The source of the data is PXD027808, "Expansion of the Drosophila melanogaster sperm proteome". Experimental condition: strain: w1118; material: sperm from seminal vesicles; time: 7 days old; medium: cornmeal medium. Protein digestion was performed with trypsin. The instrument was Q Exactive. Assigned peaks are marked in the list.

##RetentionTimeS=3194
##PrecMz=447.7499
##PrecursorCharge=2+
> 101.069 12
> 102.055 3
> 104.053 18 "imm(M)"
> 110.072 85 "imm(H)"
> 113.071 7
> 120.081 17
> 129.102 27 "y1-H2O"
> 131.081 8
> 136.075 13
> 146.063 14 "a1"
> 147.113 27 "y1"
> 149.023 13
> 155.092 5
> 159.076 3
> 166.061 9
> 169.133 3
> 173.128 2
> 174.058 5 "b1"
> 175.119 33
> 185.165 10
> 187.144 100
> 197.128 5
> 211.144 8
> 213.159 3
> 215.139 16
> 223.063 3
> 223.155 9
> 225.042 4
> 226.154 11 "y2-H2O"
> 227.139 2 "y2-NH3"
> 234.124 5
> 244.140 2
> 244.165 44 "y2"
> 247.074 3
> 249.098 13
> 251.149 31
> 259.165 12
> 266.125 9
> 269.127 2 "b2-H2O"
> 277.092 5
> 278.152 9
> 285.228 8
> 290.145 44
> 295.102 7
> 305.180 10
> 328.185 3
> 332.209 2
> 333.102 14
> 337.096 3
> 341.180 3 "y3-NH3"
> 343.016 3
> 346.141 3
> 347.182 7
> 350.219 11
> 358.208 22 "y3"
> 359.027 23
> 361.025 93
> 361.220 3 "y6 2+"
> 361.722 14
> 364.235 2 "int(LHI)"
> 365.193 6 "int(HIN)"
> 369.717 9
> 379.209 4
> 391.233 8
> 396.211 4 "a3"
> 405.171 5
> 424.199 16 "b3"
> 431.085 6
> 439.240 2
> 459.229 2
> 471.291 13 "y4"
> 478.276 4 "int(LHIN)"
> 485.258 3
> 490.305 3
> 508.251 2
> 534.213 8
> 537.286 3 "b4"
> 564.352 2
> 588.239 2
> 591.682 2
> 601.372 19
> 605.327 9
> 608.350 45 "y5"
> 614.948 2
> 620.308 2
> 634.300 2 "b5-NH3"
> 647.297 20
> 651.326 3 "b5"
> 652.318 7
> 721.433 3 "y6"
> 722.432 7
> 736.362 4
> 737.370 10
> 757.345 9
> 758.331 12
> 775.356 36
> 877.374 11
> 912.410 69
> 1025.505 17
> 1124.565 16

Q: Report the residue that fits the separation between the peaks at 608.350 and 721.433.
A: Between the peaks lies a gap of 113.083, matching leucine or isoleucine (L/I), for which the residue mass is 113.084.

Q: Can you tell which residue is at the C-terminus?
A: K (lysine).

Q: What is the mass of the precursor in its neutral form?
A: Neutral mass = 2 × (m/z − 1.00728) = 893.485 Da.

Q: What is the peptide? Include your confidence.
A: [Acetyl]-MLHINPK
Confidence: probable